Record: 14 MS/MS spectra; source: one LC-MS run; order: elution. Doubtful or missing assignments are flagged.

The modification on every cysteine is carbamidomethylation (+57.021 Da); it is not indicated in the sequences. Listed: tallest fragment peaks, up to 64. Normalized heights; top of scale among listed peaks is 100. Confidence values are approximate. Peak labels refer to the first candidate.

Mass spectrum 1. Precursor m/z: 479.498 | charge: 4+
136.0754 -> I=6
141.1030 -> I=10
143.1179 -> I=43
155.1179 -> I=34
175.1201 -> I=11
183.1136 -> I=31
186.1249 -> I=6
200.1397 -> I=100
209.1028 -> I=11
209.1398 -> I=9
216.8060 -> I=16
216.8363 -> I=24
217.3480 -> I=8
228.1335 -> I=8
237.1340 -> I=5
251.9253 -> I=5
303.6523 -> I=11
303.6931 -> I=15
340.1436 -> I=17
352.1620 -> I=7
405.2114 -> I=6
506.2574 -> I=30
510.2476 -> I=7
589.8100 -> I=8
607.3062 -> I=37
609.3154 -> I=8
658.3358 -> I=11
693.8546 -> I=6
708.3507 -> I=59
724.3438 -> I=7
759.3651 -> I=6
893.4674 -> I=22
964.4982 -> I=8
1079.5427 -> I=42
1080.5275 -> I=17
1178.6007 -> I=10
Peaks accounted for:
  175.1201 y1 +R
  405.2114 y3 +TE
  506.2574 y4 +T
  607.3062 y5 +T
  708.3507 y6 +T
  893.4674 y8 +GK
  964.4982 y9 +A
  1178.6007 y11 +VD
  589.8100 y11 2+
  658.3358 y12 2+ +H
  693.8546 y13 2+ +A
  759.3651 y14 2+ +M
  228.1335 b2 +NI
  1079.5427 b11
  200.1397 a2
  186.1249 int(GK)
  209.1028 int(AH)
  209.1398 int(HV-CO)
  237.1340 int(HV)
  340.1436 int(MAH)
  352.1620 int(HVD)
Candidates:
* NIGIMAHVDAGKTTTTER (prob. 99%)
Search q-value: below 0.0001; Organism: Streptococcus mutans; Neutral mass: 1913.963 Da

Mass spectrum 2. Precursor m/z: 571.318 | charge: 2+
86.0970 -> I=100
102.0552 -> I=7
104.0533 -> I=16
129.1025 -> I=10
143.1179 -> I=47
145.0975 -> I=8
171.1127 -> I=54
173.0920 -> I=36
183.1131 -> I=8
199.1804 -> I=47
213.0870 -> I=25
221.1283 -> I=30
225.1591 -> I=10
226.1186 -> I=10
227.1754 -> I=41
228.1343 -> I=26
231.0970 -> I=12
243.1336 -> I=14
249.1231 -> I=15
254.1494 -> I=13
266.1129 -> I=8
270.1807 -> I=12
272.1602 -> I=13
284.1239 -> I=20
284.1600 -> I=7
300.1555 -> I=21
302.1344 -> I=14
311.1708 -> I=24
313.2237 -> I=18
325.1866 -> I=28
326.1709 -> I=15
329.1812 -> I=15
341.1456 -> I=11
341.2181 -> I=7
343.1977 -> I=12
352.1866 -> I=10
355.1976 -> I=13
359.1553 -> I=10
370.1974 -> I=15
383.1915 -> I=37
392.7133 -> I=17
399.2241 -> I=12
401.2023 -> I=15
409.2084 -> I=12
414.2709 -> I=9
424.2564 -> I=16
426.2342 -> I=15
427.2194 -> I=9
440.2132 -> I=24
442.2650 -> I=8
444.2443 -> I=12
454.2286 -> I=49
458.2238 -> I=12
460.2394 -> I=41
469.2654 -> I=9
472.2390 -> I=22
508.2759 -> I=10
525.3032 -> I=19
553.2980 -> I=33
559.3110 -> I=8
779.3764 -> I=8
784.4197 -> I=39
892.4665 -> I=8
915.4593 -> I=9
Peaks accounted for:
  460.2394 y4
  559.3110 y5 +V
  784.4197 y7 +PQ
  392.7133 y7 2+
  915.4593 y8 +M
  227.1754 b2 +LL
  129.1025 y1-H2O
  199.1804 a2
  325.1866 int(PQV)
  426.2342 int(QVPT)
  86.0970 immonium L/I
  104.0533 immonium M
Candidates:
* LLMPQVPTDK (prob. 90%)
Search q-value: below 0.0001; Organism: Streptococcus mutans; Neutral mass: 1140.621 Da

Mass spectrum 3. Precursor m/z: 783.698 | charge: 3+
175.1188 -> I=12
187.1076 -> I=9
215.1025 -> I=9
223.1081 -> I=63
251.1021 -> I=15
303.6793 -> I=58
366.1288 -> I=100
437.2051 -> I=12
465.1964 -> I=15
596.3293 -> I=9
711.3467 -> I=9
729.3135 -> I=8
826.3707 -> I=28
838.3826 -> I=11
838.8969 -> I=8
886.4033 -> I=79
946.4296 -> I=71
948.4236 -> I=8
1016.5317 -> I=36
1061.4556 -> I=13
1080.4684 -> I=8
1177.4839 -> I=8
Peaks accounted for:
  175.1188 y1 +R
  946.4296 y8
  1061.4556 y9 +D
  886.4033 y16 2+
  251.1021 b2 +SY
  366.1288 b3 +D
  465.1964 b4 +V
  223.1081 a2
  437.2051 a4
  187.1076 int(DV-CO)
  215.1025 int(DV)
Candidates:
* SYDVLPPAMAKDDPYSAHTDR (prob. 90%)
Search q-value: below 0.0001; Organism: Streptococcus mutans; Neutral mass: 2348.072 Da

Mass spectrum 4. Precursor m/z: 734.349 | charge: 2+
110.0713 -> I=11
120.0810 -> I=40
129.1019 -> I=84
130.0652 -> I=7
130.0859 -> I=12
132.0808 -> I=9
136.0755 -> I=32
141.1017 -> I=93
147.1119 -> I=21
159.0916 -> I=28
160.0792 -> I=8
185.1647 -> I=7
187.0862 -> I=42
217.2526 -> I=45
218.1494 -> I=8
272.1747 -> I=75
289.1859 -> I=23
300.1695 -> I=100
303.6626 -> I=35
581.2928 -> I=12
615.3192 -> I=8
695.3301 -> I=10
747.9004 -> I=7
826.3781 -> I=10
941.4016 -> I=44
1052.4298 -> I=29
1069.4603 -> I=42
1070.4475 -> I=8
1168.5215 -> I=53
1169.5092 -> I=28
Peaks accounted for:
  147.1119 y1 +K
  218.1494 y2 +A
  289.1859 y3 +A
  581.2928 y5 +YE
  695.3301 y6 +N
  826.3781 y7 +M
  941.4016 y8 +D
  1069.4603 y9 +Q
  1168.5215 y10 +V
  300.1695 b2 +LW
  129.1019 y1-H2O
  130.0859 y1-NH3
  1052.4298 y9-NH3
  272.1747 a2
  136.0755 immonium Y
  159.0916 immonium W
Candidates:
* LWVQDMNYEAAK (prob. 99%)
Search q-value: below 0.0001; Organism: Streptococcus mutans; Neutral mass: 1466.683 Da

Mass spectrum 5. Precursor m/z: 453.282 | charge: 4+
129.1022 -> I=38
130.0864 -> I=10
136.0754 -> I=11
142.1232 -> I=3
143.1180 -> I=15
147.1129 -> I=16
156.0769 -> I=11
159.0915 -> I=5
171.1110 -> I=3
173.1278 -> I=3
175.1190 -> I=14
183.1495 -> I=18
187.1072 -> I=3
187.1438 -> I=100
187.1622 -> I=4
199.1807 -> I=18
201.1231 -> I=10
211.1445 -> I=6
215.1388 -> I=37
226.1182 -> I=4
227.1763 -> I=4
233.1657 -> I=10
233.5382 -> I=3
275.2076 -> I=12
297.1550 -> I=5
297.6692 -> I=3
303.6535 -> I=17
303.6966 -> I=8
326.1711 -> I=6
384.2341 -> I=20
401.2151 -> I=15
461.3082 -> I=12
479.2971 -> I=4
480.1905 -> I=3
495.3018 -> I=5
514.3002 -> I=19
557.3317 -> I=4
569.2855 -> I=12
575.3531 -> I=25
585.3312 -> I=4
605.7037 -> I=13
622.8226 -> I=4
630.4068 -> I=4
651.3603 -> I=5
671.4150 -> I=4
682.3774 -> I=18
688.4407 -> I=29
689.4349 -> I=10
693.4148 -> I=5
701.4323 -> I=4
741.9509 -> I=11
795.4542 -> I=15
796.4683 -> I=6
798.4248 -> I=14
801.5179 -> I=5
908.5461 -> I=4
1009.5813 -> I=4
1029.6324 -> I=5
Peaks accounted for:
  147.1129 y1 +K
  275.2076 y2 +K
  461.3082 y4 +SV
  575.3531 y5 +N
  688.4407 y6 +I
  801.5179 y7 +I
  1029.6324 y9 +DL
  693.4148 y12 2+ +LDK
  741.9509 y13 2+ +P
  215.1388 b2 +TL
  1009.5813 b9
  129.1022 y1-H2O
  130.0864 y1-NH3
  671.4150 y6-NH3
  187.1438 a2
  183.1495 int(IP-CO)
  187.1072 int(SV)
  199.1807 int(LI-CO)
  211.1445 int(IP)
  227.1763 int(LI)
  326.1711 int(PLD)
  682.3774 int(PLDKDL)
Candidates:
* TLIPLDKDLIINSVKK (prob. 99%)
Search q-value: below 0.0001; Organism: Streptococcus mutans; Neutral mass: 1809.099 Da

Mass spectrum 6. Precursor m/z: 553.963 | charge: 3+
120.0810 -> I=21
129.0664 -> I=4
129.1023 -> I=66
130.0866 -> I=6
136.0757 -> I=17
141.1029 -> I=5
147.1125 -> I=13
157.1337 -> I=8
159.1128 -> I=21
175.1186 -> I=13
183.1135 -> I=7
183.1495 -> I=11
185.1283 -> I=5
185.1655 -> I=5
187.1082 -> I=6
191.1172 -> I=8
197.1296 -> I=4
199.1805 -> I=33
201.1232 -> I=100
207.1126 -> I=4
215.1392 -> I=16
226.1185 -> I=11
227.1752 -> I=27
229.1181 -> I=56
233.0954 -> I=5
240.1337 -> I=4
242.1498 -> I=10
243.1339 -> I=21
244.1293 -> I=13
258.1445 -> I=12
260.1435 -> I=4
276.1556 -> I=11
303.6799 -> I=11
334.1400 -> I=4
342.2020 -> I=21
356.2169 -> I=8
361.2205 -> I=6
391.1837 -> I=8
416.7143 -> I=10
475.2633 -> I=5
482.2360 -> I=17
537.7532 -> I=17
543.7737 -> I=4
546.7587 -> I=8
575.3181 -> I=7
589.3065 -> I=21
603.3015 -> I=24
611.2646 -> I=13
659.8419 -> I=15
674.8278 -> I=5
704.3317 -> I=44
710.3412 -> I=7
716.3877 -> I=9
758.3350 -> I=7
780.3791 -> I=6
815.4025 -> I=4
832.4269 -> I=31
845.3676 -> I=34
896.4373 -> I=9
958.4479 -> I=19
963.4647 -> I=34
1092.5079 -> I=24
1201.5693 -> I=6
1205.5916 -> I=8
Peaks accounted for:
  175.1186 y1 +R
  361.2205 y3 +SV
  475.2633 y4 +N
  589.3065 y5 +N
  704.3317 y6 +D
  832.4269 y7 +K
  416.7143 y7 2+
  963.4647 y8 +M
  482.2360 y8 2+
  1092.5079 y9 +E
  546.7587 y9 2+
  1205.5916 y10 +L
  603.3015 y10 2+
  659.8419 y11 2+ +L
  716.3877 y12 2+ +L
  229.1181 b2 +DL
  342.2020 b3 +L
  815.4025 y7-NH3
  537.7532 y9-H2O 2+
  201.1232 a2
  159.1128 int(SV-CO)
  187.1082 int(SV)
  199.1805 int(LL-CO)
  215.1392 int(LE-CO)
  227.1752 int(LL)
  243.1339 int(LE)
  244.1293 int(KD)
  260.1435 int(MK)
  356.2169 int(LLE)
Candidates:
* DLLLLEMKDNNSVR (prob. 99%)
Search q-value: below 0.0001; Organism: Streptococcus mutans; Neutral mass: 1658.867 Da
Likely co-fragmented peptide: GAIAFDKISFGYDEK (3+, m/z 554.28): b2 129.0664, y1 147.1125, b3 242.1498, y2 276.1556, y3 391.1837, y5 611.2646, y6 758.3350, y7 845.3676, y8 958.4479, y10 1201.5693

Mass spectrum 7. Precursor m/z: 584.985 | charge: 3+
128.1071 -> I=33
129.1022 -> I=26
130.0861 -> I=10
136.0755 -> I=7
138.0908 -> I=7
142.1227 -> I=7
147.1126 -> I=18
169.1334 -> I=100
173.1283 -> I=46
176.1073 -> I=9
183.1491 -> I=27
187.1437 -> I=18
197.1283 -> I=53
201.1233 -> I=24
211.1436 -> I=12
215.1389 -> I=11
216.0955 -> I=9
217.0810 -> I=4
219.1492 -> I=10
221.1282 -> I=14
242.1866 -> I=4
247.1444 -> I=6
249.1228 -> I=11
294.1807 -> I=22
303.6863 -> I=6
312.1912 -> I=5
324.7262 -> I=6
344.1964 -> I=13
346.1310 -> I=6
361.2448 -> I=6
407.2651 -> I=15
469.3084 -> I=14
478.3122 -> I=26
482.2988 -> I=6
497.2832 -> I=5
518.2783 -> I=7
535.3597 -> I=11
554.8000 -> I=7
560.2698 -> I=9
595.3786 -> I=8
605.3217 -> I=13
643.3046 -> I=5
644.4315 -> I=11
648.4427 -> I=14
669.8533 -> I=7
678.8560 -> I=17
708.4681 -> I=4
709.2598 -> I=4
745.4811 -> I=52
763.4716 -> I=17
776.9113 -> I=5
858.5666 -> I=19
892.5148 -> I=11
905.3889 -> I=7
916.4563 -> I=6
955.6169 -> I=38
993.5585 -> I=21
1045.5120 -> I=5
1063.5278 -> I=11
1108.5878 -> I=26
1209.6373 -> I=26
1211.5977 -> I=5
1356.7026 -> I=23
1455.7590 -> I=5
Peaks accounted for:
  147.1126 y1 +K
  294.1807 y2 +F
  407.2651 y3 +L
  535.3597 y4 +K
  648.4427 y5 +L
  324.7262 y5 2+
  763.4716 y6 +D
  892.5148 y7 +E
  993.5585 y8 +T
  497.2832 y8 2+
  1108.5878 y9 +D
  554.8000 y9 2+
  1209.6373 y10 +T
  605.3217 y10 2+
  1356.7026 y11 +F
  678.8560 y11 2+
  1455.7590 y12 +V
  776.9113 y13 2+ +P
  518.2783 y13 3+
  201.1233 b2 +VT
  129.1022 y1-H2O
  130.0861 y1-NH3
  669.8533 y11-H2O 2+
  173.1283 a2
  344.1964 int(PVF)
  560.2698 int(PVFTD)
Candidates:
* VTPVFTDTEDLKLFK (prob. 99%)
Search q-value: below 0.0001; Organism: Streptococcus mutans; Neutral mass: 1751.933 Da
Likely co-fragmented peptide: ITPLTGLILTK (2+, m/z 585.38): b2 215.1389, b3 312.1912, y3 361.2448, y6 644.4315, y7 745.4811, y8 858.5666, y9 955.6169

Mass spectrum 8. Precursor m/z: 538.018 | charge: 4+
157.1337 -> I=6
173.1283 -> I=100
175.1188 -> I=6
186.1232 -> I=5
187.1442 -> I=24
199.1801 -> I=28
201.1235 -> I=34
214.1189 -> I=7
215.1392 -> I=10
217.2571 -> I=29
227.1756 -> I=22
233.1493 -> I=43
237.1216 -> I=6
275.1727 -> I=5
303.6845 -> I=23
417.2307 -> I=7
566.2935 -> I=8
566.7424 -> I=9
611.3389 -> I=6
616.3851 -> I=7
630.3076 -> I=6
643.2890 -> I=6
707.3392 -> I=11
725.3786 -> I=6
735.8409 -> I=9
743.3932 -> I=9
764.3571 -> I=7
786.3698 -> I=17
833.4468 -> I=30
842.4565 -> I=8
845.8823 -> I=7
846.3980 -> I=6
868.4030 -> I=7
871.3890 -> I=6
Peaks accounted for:
  175.1188 y1 +R
  566.2935 y4 +YDI
  842.4565 y6 +YL
  735.8409 b13 2+
  764.3571 b7-NH3
  237.1216 a2
Candidates:
* TYTSLQSPADKDYLYDIR (prob. 60%)
Neutral mass: 2148.043 Da

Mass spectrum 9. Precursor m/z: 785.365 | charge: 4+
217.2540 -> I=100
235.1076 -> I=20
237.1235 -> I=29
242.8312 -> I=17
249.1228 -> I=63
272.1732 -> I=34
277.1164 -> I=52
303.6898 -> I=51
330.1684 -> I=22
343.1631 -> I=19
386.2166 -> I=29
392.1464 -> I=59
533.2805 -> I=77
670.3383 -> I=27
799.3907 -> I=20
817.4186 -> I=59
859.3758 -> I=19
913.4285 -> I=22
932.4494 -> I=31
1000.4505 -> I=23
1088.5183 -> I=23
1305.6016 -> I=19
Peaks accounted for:
  272.1732 y2 +PR
  386.2166 y3 +N
  533.2805 y4 +F
  670.3383 y5 +H
  799.3907 y6 +E
  913.4285 y7 +N
  1000.4505 y8 +S
  330.1684 int(DLT)
  343.1631 int(NDL)
Candidates:
* YSNDLKDFIADNHLDLTYSNEHFNPR (prob. 90%)
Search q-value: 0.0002; Organism: Streptococcus mutans; Neutral mass: 3137.431 Da

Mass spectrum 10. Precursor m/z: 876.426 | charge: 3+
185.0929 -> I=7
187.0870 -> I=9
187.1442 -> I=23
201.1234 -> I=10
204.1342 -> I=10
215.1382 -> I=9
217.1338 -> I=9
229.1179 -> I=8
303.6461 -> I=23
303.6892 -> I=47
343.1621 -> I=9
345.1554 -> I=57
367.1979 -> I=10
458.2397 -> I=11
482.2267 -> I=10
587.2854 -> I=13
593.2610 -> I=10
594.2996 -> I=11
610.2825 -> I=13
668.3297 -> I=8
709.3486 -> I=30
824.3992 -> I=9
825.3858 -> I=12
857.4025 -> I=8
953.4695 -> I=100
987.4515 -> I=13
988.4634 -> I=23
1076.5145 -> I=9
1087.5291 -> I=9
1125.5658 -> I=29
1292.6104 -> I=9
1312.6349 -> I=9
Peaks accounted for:
  204.1342 y2 +GK
  367.1979 y3 +Y
  482.2267 y4 +D
  610.2825 y5 +Q
  709.3486 y6 +V
  953.4695 y8 +PF
  345.1554 b3 +SAW
  458.2397 b4 +I
  1125.5658 b10
  593.2610 y5-NH3
  1076.5145 y19-H2O 2+
  185.0929 int(PS)
  187.1442 int(IT-CO)
  215.1382 int(IT)
  343.1621 int(VQD)
  587.2854 int(PFVQD)
Candidates:
* SAWIITTHNTPSFAM(+15.99)PFVQDYGK (prob. 90%)
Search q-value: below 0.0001; Organism: Streptococcus mutans; Neutral mass: 2626.256 Da

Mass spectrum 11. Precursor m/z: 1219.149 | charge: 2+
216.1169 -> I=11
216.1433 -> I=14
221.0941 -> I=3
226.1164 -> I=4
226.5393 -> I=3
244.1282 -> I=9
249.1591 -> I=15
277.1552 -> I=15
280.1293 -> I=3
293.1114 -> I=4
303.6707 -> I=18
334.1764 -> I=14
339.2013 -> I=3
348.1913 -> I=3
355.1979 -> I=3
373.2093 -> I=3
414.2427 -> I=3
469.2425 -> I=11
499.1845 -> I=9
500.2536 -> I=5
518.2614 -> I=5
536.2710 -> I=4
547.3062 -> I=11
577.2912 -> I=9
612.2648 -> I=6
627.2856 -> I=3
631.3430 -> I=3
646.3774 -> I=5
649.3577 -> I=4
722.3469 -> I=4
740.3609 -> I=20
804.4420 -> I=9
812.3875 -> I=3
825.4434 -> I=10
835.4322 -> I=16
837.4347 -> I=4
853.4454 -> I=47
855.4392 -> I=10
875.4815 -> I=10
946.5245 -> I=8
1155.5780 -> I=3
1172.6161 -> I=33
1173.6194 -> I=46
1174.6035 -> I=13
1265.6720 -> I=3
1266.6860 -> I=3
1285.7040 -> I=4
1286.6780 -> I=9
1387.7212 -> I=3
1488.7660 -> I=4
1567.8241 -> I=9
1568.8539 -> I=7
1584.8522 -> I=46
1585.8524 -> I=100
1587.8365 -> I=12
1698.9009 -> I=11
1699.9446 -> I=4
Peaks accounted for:
  547.3062 y5
  646.3774 y6 +V
  804.4420 y8 +GT
  875.4815 y9 +A
  946.5245 y10 +A
  1172.6161 y12 +PE
  1285.7040 y13 +L
  1584.8522 y16 +PTT
  277.1552 b2 +IY
  334.1764 b3 +G
  612.2648 b5 +YD
  740.3609 b6 +K
  853.4454 b7 +L
  1265.6720 b11
  1155.5780 y12-NH3
  1567.8241 y16-NH3
  722.3469 b6-H2O
  835.4322 b7-H2O
  837.4347 b16-NH3 2+
  249.1591 a2
  221.0941 int(YG)
  244.1282 int(DK)
  499.1845 int(YGYD)
  1173.6194 y12 13C
  1266.6860 b11 13C
Candidates:
* IYGYDKLPTTLPEAAGTVGELTK (prob. 99%)
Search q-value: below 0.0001; Organism: Streptococcus mutans; Neutral mass: 2436.283 Da

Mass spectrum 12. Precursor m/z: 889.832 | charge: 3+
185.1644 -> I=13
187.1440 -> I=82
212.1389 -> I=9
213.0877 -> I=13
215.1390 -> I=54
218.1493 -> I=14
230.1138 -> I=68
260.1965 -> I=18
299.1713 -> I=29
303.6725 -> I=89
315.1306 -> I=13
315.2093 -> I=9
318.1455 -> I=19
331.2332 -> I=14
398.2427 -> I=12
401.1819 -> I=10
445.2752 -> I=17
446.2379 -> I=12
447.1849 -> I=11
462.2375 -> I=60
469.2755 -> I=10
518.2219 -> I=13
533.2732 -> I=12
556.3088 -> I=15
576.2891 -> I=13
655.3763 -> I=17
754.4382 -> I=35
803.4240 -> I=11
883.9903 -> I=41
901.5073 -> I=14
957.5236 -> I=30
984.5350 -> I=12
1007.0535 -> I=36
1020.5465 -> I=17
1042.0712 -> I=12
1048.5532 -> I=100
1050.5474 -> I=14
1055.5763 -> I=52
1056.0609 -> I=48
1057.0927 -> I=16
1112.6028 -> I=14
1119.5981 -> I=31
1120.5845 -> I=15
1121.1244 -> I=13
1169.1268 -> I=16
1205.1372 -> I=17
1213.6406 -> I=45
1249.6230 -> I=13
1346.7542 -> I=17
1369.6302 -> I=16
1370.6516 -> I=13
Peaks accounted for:
  260.1965 y2 +LK
  331.2332 y3 +A
  445.2752 y4 +N
  883.9903 y17 2+
  957.5236 y18 2+ +F
  1007.0535 y19 2+ +V
  1121.1244 y21 2+ +EV
  1213.6406 y23 2+ +GQ
  556.3088 b5
  655.3763 b6 +V
  754.4382 b7 +V
  901.5073 b8 +F
  1055.5763 b10 +PG
  984.5350 b18 2+
  1169.1268 b22 2+
  1112.6028 y21-NH3 2+
  1205.1372 y23-NH3 2+
  299.1713 int(LGQ)
  315.1306 int(GQE)
Candidates:
* KLGQEVVFPGVTRGEQLEAAINALK (prob. 90%)
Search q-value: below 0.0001; Organism: Streptococcus mutans; Neutral mass: 2666.474 Da

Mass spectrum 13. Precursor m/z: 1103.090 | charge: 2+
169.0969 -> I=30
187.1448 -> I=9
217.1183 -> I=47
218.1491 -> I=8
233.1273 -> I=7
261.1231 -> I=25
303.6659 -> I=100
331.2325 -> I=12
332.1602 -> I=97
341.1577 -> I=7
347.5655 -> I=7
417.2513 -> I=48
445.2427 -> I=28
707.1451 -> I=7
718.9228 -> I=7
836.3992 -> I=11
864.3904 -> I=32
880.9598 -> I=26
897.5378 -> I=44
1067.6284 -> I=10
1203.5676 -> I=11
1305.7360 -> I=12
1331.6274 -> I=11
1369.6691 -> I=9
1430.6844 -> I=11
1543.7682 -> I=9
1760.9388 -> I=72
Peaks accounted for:
  218.1491 y2 +AK
  331.2325 y3 +L
  897.5378 y8
  1067.6284 y10 +GL
  1305.7360 y12 +TH
  1760.9388 y16
  880.9598 y16 2+
  169.0969 b2 +AP
  332.1602 b3 +Y
  445.2427 b4 +I
  417.2513 a4
  233.1273 int(PY-CO)
  261.1231 int(PY)
  341.1577 int(PGW)
Candidates:
* APYIPGWDTHGLPIEQVLAK (prob. 90%)
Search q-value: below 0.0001; Organism: Streptococcus mutans; Neutral mass: 2204.165 Da

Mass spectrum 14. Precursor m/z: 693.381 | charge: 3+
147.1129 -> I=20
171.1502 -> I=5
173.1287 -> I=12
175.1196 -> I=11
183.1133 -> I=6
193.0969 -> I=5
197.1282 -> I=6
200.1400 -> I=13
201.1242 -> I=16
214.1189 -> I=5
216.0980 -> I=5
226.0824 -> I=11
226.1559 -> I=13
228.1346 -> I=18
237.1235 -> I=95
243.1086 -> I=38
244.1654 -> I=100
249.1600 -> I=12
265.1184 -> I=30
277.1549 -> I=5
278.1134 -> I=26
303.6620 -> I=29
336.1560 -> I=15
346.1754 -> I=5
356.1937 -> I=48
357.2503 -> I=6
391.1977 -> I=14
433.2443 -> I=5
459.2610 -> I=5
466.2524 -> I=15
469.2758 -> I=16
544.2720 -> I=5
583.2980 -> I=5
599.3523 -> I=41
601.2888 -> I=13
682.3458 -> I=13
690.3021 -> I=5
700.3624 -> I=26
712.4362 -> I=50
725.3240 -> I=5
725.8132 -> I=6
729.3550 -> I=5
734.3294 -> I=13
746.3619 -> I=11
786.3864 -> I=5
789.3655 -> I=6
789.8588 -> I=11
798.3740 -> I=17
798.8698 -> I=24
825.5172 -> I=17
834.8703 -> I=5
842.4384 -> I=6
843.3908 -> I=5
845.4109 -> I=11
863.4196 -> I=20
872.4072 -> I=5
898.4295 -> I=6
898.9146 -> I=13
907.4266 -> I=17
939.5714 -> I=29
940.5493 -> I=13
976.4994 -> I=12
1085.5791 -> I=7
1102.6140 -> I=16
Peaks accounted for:
  147.1129 y1 +K
  244.1654 y2 +P
  357.2503 y3 +I
  599.3523 y5 +NQ
  712.4362 y6 +I
  825.5172 y7 +L
  939.5714 y8 +N
  1102.6140 y9 +Y
  201.1242 b2 +VT
  544.2720 b5 +SQQ
  601.2888 b6 +G
  700.3624 b7 +V
  863.4196 b8 +Y
  976.4994 b9 +L
  226.1559 y2-H2O
  183.1133 b2-H2O
  682.3458 b7-H2O
  845.4109 b8-H2O
  173.1287 a2
  356.1937 int(INQ)
  391.1977 int(LYN)
  433.2443 int(GVYL)
  469.2758 int(LINQ)
Candidates:
* VTSQQGVYLYNLINQIPK (prob. 99%)
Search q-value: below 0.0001; Organism: Streptococcus mutans; Neutral mass: 2077.121 Da

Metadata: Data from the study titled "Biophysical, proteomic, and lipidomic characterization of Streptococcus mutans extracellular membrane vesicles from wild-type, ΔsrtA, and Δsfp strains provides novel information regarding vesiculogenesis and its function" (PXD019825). The sample derives from Streptococcus mutans serotype C. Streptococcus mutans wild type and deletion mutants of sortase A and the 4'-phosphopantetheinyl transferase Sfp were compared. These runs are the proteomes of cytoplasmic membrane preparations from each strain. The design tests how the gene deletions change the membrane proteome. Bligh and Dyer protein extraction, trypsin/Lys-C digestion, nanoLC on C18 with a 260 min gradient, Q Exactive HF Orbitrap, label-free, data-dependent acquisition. Recorded for this sample: material: cytoplasmic membrane; medium: Terleckyj defined medium; genotype: wild type. The protease used was trypsin. Acquisition instrument: Q Exactive HF.